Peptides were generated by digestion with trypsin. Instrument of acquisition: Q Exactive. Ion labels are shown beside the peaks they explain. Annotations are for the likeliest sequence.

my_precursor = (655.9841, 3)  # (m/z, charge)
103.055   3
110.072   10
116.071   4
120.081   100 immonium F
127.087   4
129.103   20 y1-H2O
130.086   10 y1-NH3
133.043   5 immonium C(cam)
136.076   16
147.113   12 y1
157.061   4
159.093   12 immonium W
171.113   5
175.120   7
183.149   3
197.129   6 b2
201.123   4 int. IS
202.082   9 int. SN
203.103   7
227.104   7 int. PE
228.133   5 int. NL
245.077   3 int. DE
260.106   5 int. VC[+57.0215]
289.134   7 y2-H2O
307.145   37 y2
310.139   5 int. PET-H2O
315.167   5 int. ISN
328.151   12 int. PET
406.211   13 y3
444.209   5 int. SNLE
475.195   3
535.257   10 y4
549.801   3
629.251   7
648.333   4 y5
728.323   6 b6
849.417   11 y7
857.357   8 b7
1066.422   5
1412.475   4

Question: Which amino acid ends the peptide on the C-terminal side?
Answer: K (lysine).

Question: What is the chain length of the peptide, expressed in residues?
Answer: It contains 16 residues.

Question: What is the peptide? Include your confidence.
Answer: VPETWDEFISNLEVC[+57.0215]K
Estimated probability: 99%
Alternative assignments: none

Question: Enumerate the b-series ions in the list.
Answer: b2, b6 and b7.

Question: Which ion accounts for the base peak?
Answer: m/z 120.081 is identified as immonium F, representing the immonium ion of phenylalanine.